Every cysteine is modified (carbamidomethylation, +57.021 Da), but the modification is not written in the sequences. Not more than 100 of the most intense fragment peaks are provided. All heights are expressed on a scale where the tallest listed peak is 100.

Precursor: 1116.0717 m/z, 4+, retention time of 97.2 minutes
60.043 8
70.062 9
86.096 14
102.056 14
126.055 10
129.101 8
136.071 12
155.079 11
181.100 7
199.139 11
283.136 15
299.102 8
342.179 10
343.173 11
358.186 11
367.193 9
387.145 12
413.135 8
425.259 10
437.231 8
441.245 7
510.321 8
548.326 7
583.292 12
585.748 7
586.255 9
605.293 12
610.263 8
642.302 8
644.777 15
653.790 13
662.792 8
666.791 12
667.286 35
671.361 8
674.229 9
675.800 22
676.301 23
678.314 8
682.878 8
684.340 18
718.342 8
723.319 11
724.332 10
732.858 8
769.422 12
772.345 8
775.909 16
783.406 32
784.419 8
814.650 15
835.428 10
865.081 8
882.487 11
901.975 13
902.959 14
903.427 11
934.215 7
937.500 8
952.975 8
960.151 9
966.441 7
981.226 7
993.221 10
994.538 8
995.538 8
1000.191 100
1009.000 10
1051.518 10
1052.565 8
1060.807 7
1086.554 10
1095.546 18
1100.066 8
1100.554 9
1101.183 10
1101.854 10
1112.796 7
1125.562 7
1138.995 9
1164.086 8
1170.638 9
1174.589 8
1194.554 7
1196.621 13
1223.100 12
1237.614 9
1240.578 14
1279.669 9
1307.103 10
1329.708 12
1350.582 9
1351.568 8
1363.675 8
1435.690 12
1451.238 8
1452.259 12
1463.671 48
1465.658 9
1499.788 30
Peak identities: 583.292 is y4; 684.340 is y5 +T; 783.406 is y6 +V; 882.487 is y7 +V; 1125.562 is y10 +GDA; 1240.578 is y11 +D; 901.975 is y17^2; 994.538 is y19^2 +GK; 1223.100 is y23^2; 1279.669 is y24^2 +I; 1451.238 is y27^2 +PFV; 1499.788 is y28^2 +P; 1000.191 is y28^3; 1350.582 is b11; 675.800 is b11^2; 1463.671 is b12 +L; 1009.000 is b17^2; 1237.614 is b21^2; 1051.518 is y9-NH3; 585.748 is b10-NH3^2; 666.791 is b11-H2O^2; 667.286 is b11-NH3^2; 772.345 is b13-NH3^2; 342.179 is int. PPF; 441.245 is int. PPFV; 60.043 is imm S; 86.096 is imm L/I; 586.255 is b10-NH3^2 13C; 676.301 is b11^2 13C
Assignment: LREETNSNDQYLPPFVIVDENGKPVGPIVDGDAVVTFNFR 0.90
Mods: none
Calculated mass: 4460.2288 Da
Error: +6.5 ppm
Backbone bonds with an ion: 13 of 39
Neutral mass: 4460.258 Da

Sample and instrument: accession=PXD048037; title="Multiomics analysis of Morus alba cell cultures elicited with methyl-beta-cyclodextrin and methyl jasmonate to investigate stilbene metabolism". Taxonomy: Morus alba. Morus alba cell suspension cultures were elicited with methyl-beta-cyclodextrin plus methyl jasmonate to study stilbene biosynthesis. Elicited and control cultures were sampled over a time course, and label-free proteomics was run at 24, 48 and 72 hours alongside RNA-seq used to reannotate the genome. Experimental condition: material: suspension culture cells; extract: total protein, phenol extraction, tryptic digest. Enzyme used for proteolysis: trypsin. Instrument and fragmentation method: 6550 iFunnel Q-TOF LC/MS, CID.